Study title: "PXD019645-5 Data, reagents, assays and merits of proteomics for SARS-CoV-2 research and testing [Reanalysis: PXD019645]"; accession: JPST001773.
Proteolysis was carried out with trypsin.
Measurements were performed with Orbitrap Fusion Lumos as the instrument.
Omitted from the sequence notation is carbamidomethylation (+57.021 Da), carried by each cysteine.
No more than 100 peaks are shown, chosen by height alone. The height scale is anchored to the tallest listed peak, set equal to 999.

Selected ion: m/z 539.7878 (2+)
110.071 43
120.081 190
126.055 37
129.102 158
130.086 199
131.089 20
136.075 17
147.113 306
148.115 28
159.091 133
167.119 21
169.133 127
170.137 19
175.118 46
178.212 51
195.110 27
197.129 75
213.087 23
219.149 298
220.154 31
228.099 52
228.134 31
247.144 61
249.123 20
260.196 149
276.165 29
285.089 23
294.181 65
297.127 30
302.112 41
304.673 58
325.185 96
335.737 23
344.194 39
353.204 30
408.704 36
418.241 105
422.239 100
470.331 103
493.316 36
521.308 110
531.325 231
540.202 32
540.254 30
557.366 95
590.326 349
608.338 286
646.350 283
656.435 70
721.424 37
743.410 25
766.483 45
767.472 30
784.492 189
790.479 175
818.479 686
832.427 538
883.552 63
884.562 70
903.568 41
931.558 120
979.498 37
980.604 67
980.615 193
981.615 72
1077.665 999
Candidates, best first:
1. VFWDLAATR 99%
Precursor mass error: +0.3 ppm | Share of listed intensity explained: 25% | Cleavages seen: 7 of 8 | Precursor neutral mass: 1077.561 Da
What each peak is:
y1+	175.118
y2+	276.165
y4+	418.241
y5+	531.325
y6+	646.350
y7+	832.427
y8+	979.498
b2+	247.144
a2+	219.149
imm(F)	120.081
imm(W)	159.091
a2+ iso1	220.154